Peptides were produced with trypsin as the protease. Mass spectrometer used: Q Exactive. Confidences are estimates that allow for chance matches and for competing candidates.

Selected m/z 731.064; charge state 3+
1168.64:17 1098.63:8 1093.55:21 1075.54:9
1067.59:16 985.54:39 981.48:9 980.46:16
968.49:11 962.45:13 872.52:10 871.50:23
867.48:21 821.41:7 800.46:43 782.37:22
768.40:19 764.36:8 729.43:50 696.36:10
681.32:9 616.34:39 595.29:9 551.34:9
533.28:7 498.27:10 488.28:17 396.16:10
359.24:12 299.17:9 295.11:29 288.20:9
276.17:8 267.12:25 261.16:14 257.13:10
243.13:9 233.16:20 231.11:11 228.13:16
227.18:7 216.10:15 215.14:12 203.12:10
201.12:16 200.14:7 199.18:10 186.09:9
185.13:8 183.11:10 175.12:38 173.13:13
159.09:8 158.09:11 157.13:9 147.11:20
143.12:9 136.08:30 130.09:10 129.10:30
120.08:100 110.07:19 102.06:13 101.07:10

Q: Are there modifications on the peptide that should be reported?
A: None to report.

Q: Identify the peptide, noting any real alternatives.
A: LSDDLHTPTILNAALQEALR
Conf.: 0.99
Runners-up: none close

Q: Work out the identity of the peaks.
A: 101.07 [imm(Q)], 102.06 [imm(E)], 110.07 [imm(H)], 157.13 [internal AL-CO], 158.09 [y1-NH3], 173.13 [a2], 175.12 [y1], 183.11 [b2-H2O], 185.13 [internal AL], 186.09 [internal NA], 199.18 [internal IL-CO], 200.14 [internal LN-CO], 201.12 [b2], 215.14 [internal TI], 227.18 [internal IL], 228.13 [internal LN], 257.13 [internal NAA], 288.20 [y2], 299.17 [internal LNA], 359.24 [y3], 488.28 [y4], 616.34 [y5], 681.32 [b6], 696.36 [b13++], 729.43 [y6], 764.36 [b7-H2O], 782.37 [b7], 800.46 [y7], 871.50 [y8], 962.45 [b9-H2O], 980.46 [b9], 985.54 [y9], 1075.54 [b10-H2O], 1093.55 [b10], 1098.63 [y10]